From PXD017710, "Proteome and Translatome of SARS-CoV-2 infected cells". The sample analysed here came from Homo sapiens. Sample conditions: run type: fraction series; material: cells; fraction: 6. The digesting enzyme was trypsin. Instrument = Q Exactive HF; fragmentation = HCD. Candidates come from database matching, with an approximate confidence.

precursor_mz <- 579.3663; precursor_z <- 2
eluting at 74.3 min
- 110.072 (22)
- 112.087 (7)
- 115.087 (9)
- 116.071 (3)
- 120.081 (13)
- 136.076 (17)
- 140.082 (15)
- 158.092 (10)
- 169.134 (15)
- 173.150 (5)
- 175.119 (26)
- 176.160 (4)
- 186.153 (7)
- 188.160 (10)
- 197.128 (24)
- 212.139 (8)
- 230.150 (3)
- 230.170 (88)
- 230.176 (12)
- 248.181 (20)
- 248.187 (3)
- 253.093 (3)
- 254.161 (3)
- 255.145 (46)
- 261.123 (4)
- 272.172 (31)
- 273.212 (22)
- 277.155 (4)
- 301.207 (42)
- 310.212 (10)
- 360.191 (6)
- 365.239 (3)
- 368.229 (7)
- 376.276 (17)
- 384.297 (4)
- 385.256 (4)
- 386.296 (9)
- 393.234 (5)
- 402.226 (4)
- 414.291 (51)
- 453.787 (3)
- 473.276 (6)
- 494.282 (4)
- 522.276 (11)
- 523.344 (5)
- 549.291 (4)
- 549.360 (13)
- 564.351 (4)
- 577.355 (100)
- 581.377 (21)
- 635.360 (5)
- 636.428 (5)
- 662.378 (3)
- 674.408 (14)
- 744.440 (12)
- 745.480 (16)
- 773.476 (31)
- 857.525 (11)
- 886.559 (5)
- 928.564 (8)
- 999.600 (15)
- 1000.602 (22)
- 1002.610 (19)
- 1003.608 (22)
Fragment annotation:
  112.09 immonium R-NH3
  136.08 immonium Y
  158.09 y1-NH3
  169.13 int(PV-CO)
  175.12 y1
  197.13 int(PV)
  230.17 cleaved tag
  254.16 y2-H2O
  255.15 y2-NH3
  261.12 int(YP)
  272.17 y2
  273.21 a1
  277.16 int(LY)
  301.21 b1
  310.21 int(PVI)
  360.19 int(YPV)
  368.23 y3-NH3
  385.26 y3
  386.30 a2
  414.29 b2
  473.28 int(LYPV)
  549.36 a3
  564.35 y5-NH3
  577.36 b3
  581.38 y5
  674.41 b4
  744.44 y6
  745.48 a5
  773.48 b5
  857.53 y7
  886.56 b6
Sequence: (+229.16)-ALYPVIPR (high)
Mods: a TMT 6/10/11-plex tag on the N-terminus
Precursor mass error: +0.8 ppm
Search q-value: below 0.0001
Protein: Polyribonucleotide nucleotidyltransferase 1, mitochondrial (PNPT1, Q8TCS8)
Residues: 457-464
Protein's organism: Homo sapiens
Stretches of unproven order: none